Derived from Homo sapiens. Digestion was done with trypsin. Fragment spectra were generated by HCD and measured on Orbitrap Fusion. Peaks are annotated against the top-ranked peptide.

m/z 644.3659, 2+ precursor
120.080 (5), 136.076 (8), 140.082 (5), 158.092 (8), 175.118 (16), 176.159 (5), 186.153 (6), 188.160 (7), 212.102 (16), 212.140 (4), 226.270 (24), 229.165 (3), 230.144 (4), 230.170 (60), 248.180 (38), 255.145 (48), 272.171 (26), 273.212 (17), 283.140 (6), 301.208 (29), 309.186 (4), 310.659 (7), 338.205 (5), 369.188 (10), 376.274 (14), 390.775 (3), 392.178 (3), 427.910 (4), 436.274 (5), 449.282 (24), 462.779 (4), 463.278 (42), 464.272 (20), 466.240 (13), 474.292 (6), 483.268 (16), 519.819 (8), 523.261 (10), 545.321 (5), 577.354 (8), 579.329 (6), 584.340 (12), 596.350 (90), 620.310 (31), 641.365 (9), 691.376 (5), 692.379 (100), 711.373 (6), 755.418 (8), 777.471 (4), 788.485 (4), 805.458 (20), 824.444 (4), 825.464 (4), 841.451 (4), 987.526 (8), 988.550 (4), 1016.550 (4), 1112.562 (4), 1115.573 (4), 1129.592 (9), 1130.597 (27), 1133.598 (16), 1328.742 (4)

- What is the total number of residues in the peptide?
  Residue count: 9.

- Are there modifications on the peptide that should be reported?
  Affirmative: a TMT 6/10/11-plex tag on the N-terminus.

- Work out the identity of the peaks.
  692.379 b4, 596.350 y5, 230.170 intact tag, 255.145 y2-NH3, 301.208 b1, 272.171 y2, 805.458 b5, 464.272 b2, 273.212 a1, 175.118 y1, 212.102 internal PN, 483.268 y4, 466.240 y4-NH3, 369.188 y3-NH3, 136.076 Imm-Y, 158.092 y1-NH3, 577.354 b3, 987.526 y8, 711.373 y6, 579.329 y5-NH3, 436.274 a2, 1016.550 b7, 777.471 a5, 392.178 internal YLD

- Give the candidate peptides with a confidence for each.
  [TMT6plex]-AYLDIPNPR
ID confidence: 99%
Other contenders: n/a

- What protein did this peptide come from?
  Citron Rho-interacting kinase (CIT, O14578), residues 1864 to 1872.

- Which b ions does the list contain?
  b1, b2, b3, b4, b5 and b7.